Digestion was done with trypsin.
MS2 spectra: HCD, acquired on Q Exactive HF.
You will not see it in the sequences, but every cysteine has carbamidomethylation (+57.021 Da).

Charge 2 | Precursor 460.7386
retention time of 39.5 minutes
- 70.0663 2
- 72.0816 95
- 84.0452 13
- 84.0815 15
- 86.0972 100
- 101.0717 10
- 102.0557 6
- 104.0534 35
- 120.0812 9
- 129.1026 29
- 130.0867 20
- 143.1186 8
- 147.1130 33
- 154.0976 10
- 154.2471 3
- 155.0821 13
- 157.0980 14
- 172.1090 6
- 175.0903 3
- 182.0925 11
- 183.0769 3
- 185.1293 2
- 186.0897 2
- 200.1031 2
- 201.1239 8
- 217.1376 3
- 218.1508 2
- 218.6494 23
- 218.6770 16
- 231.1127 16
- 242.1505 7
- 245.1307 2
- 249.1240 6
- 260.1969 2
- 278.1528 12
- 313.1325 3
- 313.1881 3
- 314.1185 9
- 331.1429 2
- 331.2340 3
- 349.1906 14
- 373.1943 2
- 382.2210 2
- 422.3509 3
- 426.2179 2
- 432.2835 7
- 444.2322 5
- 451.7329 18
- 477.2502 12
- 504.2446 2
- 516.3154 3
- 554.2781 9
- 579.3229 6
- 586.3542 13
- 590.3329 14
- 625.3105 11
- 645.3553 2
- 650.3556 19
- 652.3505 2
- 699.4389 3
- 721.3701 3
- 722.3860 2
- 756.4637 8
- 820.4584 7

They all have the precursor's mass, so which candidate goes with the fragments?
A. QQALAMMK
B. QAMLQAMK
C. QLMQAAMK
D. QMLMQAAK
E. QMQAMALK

B: QAMLQAMK.

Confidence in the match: 99%
Annotation: 84.0452 immonium Q-NH3, 84.0815 immonium K-NH3, 86.0972 immonium L/I, 101.0717 a1, 104.0534 immonium M, 129.1026 y1-H2O, 130.0867 y1-NH3, 147.1130 y1, 172.1090 a2, 182.0925 b2-H2O, 183.0769 b2-NH3, 200.1031 b2, 217.1376 ML-CO internal, 242.1505 LQ internal, 245.1307 ML internal, 278.1528 y2, 313.1325 b3-H2O, 313.1881 LQA internal, 314.1185 b3-NH3, 331.1429 b3, 349.1906 y3, 426.2179 b4-H2O, 444.2322 b4, 451.7329 precursor-H2O(2+), 477.2502 y4, 554.2781 b5-H2O, 590.3329 y5, 625.3105 b6-H2O, 721.3701 y6
Another precursor seems to contribute: VGIAM[Oxidation]TAIK/2 at m/z 460.27, with 157.0980 b2, 260.1969 y2, 331.2340 y3, 432.2835 y4, 650.3556 y6, 820.4584 y8